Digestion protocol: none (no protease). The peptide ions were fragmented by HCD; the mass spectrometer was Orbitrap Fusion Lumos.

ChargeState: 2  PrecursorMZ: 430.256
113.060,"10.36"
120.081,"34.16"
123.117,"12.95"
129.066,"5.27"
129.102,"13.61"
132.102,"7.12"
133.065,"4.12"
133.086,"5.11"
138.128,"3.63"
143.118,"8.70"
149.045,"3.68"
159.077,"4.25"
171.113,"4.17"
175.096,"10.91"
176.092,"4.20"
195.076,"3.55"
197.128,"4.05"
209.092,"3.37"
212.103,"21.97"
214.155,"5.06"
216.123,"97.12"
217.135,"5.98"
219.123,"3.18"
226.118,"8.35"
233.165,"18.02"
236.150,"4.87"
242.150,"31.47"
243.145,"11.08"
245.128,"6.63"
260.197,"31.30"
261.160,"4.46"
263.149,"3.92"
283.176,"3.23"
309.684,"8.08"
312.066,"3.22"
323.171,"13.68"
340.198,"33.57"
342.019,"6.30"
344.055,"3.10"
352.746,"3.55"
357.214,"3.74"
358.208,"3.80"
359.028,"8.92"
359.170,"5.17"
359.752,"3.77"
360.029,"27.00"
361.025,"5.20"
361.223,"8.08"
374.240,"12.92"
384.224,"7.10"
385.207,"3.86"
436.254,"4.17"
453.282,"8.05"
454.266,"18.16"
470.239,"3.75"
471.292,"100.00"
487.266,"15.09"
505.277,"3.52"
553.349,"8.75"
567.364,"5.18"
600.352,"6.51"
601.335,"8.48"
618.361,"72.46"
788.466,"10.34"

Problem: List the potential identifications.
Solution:
1) AGLFLPGSV-[Amidated], probability 99%

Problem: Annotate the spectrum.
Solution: y(5) at 471.29; y(6) at 618.36; immonium F at 120.08; y(4)-H2O at 340.20; b(3) at 242.15; y(3)-H2O at 243.15; y(8) at 788.47; y(5)-H2O at 453.28; y(6)-H2O at 600.35; b(2) at 129.07; a(3) at 214.16; y(4) at 358.21

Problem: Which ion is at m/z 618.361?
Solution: The ion y(6) gives the peak at m/z 618.361; it corresponds to the last 6 residues (FLPGSV), charge 1+.

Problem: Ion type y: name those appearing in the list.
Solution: y4, y5, y6 and y8.